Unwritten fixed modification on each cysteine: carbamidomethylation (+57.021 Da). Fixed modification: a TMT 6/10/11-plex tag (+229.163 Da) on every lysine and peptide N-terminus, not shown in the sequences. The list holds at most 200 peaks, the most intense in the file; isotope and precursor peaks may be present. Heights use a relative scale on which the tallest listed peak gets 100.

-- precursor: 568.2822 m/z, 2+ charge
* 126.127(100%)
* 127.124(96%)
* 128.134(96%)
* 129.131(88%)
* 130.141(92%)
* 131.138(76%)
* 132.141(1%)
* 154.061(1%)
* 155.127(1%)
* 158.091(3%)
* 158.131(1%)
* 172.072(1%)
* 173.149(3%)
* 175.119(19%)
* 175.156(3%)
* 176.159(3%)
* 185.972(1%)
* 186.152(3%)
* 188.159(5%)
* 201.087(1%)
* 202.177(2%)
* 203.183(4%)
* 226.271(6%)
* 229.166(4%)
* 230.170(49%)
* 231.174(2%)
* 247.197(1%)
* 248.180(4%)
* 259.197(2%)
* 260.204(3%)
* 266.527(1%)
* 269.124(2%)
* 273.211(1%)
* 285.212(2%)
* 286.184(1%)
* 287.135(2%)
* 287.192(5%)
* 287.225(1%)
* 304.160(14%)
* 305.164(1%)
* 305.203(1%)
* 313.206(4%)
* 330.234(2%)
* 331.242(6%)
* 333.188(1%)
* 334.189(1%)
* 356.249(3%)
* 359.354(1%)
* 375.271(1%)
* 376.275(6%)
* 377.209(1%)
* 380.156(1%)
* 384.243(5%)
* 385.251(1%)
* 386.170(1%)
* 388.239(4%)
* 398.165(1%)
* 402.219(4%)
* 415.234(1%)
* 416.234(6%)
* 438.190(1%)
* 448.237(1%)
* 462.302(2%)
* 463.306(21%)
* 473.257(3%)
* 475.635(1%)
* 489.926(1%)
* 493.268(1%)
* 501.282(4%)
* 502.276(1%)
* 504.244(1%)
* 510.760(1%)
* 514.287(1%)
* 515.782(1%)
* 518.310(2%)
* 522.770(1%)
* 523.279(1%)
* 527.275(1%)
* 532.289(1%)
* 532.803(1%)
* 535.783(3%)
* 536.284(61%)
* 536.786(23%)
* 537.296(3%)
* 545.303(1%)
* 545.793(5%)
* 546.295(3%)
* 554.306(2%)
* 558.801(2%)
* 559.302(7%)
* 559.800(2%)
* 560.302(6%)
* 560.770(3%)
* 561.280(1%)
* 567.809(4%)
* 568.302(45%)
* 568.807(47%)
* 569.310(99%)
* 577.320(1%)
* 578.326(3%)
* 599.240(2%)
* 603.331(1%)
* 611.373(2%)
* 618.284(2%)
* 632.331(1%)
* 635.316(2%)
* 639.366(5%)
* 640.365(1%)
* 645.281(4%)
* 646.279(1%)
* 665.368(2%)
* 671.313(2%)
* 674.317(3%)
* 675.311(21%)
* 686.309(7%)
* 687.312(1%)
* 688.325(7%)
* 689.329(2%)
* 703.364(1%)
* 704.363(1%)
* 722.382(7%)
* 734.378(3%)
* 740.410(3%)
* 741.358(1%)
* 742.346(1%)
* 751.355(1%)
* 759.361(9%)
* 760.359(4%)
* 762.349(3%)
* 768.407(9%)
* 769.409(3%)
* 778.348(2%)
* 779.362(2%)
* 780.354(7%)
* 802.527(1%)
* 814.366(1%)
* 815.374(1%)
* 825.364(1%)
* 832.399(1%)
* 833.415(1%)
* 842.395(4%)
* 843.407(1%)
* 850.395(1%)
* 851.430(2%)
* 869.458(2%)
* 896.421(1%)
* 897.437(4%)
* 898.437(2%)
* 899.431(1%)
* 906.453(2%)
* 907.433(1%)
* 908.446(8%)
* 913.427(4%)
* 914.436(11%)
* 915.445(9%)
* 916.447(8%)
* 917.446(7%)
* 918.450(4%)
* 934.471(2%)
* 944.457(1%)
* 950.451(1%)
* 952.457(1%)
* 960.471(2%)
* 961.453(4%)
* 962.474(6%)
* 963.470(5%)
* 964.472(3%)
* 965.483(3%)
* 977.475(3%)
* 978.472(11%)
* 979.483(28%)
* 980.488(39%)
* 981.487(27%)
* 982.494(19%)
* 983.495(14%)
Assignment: M[Oxidation]APSAEER - very likely
Modifications: oxidation on M1 | Theoretical neutral mass: 1134.5542 Da | Intensity explained: 53% | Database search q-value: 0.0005 | Source protein: Acyl-coenzyme A thioesterase 9, mitochondrial (ACOT9, Q9Y305) | Location: 251-258 | Protein's organism: Homo sapiens | Observed mass: 1134.550 Da
Peaks accounted for: 126.13 is reporter, 127.12 is reporter, 128.13 is reporter, 130.14 is reporter, 129.13 is reporter, 131.14 is reporter, 536.28 is precursor-CH4SO 2+, 230.17 is whole tag, 536.79 is precursor-CH4SO 2+ iso1, 175.12 is y1, 304.16 is y2, 759.36 is y7, 768.41 is b6-CH4SO, 688.33 is y6, 384.24 is b2-CH4SO, 639.37 is b5-CH4SO, 961.45 is b7, 760.36 is y7 iso1, 769.41 is b6-CH4SO iso1, 158.09 is y1-NH3, 287.14 is y2-NH3, 689.33 is y6 iso1, 231.17 is whole tag iso1, 832.40 is b6, 504.24 is y4, 640.37 is b5-CH4SO iso1, 632.33 is b4, 742.35 is y7-NH3, 132.14 is reporter iso1, 741.36 is y7-H2O, 448.24 is b2, 377.21 is b1, 527.28 is b3-H2O, 545.30 is b3, 703.36 is b5, 305.16 is y2 iso1

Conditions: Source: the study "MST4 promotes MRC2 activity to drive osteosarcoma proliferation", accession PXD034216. Sample: Homo sapiens. The sample: strain: SaOS-2; material: osteosarcoma cells; tmt mix: MST4 overexpression and empty vector control, three replicates each. Digestion protease: trypsin. Which instrument and fragmentation? Orbitrap Fusion and HCD.